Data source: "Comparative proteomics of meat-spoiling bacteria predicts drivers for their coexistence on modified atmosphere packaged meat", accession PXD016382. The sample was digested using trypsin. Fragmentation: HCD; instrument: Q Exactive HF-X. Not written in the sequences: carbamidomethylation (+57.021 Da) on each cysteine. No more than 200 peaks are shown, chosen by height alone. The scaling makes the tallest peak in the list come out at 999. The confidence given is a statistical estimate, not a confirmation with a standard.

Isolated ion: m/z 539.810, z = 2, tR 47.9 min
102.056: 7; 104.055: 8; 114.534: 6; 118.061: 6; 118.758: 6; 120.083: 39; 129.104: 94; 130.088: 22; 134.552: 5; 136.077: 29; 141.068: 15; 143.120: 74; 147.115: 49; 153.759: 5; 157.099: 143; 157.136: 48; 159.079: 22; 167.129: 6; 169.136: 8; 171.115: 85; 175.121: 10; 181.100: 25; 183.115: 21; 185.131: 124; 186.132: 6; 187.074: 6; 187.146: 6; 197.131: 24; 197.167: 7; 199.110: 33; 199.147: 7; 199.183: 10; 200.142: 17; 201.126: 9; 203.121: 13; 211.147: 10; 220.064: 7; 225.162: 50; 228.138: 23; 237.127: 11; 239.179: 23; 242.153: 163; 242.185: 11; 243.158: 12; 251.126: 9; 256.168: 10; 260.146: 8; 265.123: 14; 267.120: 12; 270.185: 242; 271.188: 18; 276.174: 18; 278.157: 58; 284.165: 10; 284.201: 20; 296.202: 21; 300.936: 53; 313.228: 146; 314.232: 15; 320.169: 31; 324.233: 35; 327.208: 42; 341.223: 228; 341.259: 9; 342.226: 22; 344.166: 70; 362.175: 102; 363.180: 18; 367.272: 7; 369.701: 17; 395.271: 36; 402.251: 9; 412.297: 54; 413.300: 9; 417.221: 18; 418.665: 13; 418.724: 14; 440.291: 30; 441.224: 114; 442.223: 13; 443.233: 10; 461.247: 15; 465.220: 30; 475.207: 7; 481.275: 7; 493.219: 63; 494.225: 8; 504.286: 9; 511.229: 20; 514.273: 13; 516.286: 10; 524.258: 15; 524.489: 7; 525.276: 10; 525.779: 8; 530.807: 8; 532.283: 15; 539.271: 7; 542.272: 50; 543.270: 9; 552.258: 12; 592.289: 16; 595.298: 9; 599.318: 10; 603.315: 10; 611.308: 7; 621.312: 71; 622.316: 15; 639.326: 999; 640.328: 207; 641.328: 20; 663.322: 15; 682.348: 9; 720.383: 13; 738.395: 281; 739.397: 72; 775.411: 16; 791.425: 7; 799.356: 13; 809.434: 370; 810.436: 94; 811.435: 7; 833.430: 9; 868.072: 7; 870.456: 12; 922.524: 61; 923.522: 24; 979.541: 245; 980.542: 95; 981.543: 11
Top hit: VGLAVPTYMK
Reliability: very strong, 99%
Runners-up: none in contention
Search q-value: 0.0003
Fragment assignments:
  147.115 y1
  278.157 y2
  441.224 y3
  542.272 y4
  639.326 y5
  320.169 y5^2
  738.395 y6
  369.701 y6^2
  809.434 y7
  922.524 y8
  979.541 y9
  157.099 b2
  270.185 b3
  341.223 b4
  440.291 b5
  130.088 y1-NH3
  260.146 y2-H2O
  524.258 y4-H2O
  621.312 y5-H2O
  720.383 y6-H2O
  791.425 y7-H2O
  129.104 a2
  313.228 a4
  412.297 a5
  530.807 parent-H2O^2
  143.120 internal GL-CO
  157.136 internal LA-CO
  169.136 internal VP-CO
  171.115 internal GL
  181.100 internal PT-H2O
  185.131 internal LA
  197.131 internal VP
  199.110 internal PT
  237.127 internal TY-CO
  242.153 internal GLA
  265.123 internal TY
  284.201 internal LAV
  344.166 internal PTY-H2O
  362.175 internal PTY
  461.247 internal VPTY
  493.219 internal PTYM
  104.055 imm(M)
  136.077 imm(Y)
  186.132 internal LA isotope
  243.158 internal GLA isotope
  271.188 b3 isotope
  314.232 a4 isotope
  342.226 b4 isotope
  363.180 internal PTY isotope
  413.300 a5 isotope
  442.223 y3 isotope
  494.225 internal PTYM isotope
  622.316 y5-H2O isotope
  640.328 y5 isotope
  641.328 y5 2nd isotope
  739.397 y6 isotope
  810.436 y7 isotope
  811.435 y7 2nd isotope
  923.522 y8 isotope
  980.542 y9 isotope
  981.543 y9 2nd isotope